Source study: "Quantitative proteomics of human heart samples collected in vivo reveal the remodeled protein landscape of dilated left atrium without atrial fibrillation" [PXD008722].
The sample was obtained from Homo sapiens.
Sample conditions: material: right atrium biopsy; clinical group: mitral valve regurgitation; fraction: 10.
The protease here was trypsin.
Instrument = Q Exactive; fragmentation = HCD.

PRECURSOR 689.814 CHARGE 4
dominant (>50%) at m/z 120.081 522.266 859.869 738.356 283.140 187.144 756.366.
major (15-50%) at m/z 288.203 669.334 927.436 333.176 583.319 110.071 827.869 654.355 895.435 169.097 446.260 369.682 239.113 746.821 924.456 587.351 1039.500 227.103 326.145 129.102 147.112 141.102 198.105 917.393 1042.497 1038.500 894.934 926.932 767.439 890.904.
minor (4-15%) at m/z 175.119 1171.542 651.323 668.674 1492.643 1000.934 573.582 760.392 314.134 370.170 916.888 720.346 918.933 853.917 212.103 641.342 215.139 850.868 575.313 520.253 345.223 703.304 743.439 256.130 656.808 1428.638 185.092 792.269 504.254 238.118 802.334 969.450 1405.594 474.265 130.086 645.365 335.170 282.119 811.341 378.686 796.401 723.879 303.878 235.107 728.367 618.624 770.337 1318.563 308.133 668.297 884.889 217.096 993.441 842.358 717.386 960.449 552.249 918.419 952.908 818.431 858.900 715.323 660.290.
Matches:
#1 HTSPVFSPANPESSM[+15.9949]EDC[+57.0215]LAHLGEK (99%)
PTMs: oxidation on M15 and carbamidomethylation on C18
Elemental formula: C116H178N32O42S2
Calculated mass: 2755.2218 Da
Protein match: Bcl-2-like protein 13 (BCL2L13, Q9BXK5)
Location: 86-110
Precursor neutral mass: 2755.227 Da
Order not shown by the fragments: H1-T2, P8-A9, D17-C18, G23-E24
Explained peaks: immonium H = 110.071, immonium F = 120.081, y1-H2O = 129.102, y1-NH3 = 130.086, int. PA-CO = 141.102, y1 = 147.112, int. PA = 169.097, int. SP = 185.092, b4++ = 212.103, int. FS-H2O = 217.096, int. PE = 227.103, int. FS = 235.107, int. SPA-H2O = 238.118, b2 = 239.113, int. SPA = 256.130, int. PAN = 283.140, b3-H2O = 308.133, int. PES = 314.134, b3 = 326.145, y3 = 333.176, b6++ = 335.170, b7-H2O++ = 369.682, int. SPAN = 370.170, b7++ = 378.686, y4 = 446.260, b5-H2O = 504.254, b5 = 522.266, y15+++ = 573.582, y5 = 583.319, a6 = 641.342, b6-H2O = 651.323, y6 = 654.355, b6 = 669.334, y12++ = 703.304, a7 = 728.367, b7-H2O = 738.356, y13++ = 746.821, b7 = 756.366, y7 = 767.439, y14-H2O++ = 802.334, y14++ = 811.341, y15-CH4SO++ = 827.869, y15-H2O++ = 850.868, y15++ = 859.869, y16-CH4SO++ = 884.889, y16++ = 916.888, y16++ M+1 = 917.393, b9 = 924.456, y18++ = 1000.934, b10 = 1038.500, b10 M+1 = 1039.500, y9 = 1042.497, y10 = 1171.542, y11 = 1318.563, y12 = 1405.594, y13-CH4SO = 1428.638, y13 = 1492.643